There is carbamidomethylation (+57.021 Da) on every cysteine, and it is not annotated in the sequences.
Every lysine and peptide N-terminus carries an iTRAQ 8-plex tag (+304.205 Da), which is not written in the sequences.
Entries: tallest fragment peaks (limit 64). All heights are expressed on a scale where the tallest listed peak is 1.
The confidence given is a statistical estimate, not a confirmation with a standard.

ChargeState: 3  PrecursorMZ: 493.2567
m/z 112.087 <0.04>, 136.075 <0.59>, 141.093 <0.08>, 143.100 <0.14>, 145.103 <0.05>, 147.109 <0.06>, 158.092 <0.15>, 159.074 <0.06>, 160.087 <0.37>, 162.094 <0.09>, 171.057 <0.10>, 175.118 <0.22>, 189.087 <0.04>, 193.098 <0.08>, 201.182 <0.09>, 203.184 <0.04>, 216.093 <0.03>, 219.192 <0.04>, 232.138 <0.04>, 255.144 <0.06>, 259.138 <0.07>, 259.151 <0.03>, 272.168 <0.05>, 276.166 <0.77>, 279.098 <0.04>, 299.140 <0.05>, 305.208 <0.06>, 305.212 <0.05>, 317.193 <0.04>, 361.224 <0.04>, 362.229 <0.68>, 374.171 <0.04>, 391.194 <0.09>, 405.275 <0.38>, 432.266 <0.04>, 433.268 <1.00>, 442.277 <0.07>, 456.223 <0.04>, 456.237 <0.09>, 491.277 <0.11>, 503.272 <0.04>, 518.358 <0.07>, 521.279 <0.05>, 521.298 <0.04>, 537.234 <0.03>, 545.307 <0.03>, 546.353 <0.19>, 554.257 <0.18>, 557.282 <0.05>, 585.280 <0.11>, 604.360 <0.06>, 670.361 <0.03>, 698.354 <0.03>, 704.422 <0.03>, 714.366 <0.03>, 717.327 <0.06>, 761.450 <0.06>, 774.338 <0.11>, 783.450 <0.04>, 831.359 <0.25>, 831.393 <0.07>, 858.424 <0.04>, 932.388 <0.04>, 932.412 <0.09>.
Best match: GALTGGYYDTR [firm]
Calculated monoisotopic mass: 1476.7516 Da
Error: -2.2 ppm
Share of listed intensity explained: 67%
Bonds covered: 10 of 10
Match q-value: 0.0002
From protein: Structural maintenance of chromosomes protein 3 (Smc3, Q9CW03)
Species: Mus musculus
Neutral mass: 1476.748 Da
Matched peaks:
m/z 112.087 <0.04> Imm-R-17, 136.075 <0.59> Imm-Y, 141.093 <0.08> unassigned, 143.100 <0.14> unassigned, 145.103 <0.05> unassigned, 147.109 <0.06> unassigned, 158.092 <0.15> y1-17, 159.074 <0.06> int(TG), 160.087 <0.37> unassigned, 162.094 <0.09> unassigned, 171.057 <0.10> unassigned, 175.118 <0.22> y1, 189.087 <0.04> unassigned, 193.098 <0.08> unassigned, 201.182 <0.09> unassigned, 203.184 <0.04> unassigned, 216.093 <0.03> unassigned, 219.192 <0.04> unassigned, 232.138 <0.04> unassigned, 255.144 <0.06> unassigned, 259.138 <0.07> y2-17, 259.151 <0.03> unassigned, 272.168 <0.05> unassigned, 276.166 <0.77> y2, 279.098 <0.04> int(YD), 299.140 <0.05> unassigned, 305.208 <0.06> unassigned, 305.212 <0.05> intact tag, 317.193 <0.04> unassigned, 361.224 <0.04> unassigned, 362.229 <0.68> b1, 374.171 <0.04> y3-17, 391.194 <0.09> y3, 405.275 <0.38> a2, 432.266 <0.04> unassigned, 433.268 <1.00> b2, 442.277 <0.07> unassigned, 456.223 <0.04> unassigned, 456.237 <0.09> unassigned, 491.277 <0.11> unassigned, 503.272 <0.04> unassigned, 518.358 <0.07> a3, 521.279 <0.05> unassigned, 521.298 <0.04> unassigned, 537.234 <0.03> y4-17, 545.307 <0.03> unassigned, 546.353 <0.19> b3, 554.257 <0.18> y4, 557.282 <0.05> unassigned, 585.280 <0.11> unassigned, 604.360 <0.06> unassigned, 670.361 <0.03> unassigned, 698.354 <0.03> unassigned, 704.422 <0.03> b5, 714.366 <0.03> unassigned, 717.327 <0.06> y5, 761.450 <0.06> b6, 774.338 <0.11> y6, 783.450 <0.04> unassigned, 831.359 <0.25> y7, 831.393 <0.07> unassigned, 858.424 <0.04> unassigned, 932.388 <0.04> unassigned, 932.412 <0.09> y8.

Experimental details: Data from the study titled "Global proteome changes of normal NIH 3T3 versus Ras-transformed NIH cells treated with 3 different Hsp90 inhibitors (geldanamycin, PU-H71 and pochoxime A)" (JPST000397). Species sampled: Mus musculus. Sample details: material: cultured fibroblast cells; time: 24 h treatment; medium: DMEM with 10% fetal bovine serum; mixed in run: normal NIH-3T3 and Ras-transformed NIH-3T3 cells treated with vehicle (DMSO), geldanamycin, PU-H71 or pochoxime A. Proteins were subjected to digestion with trypsin. Spectra from TripleTOF 5600.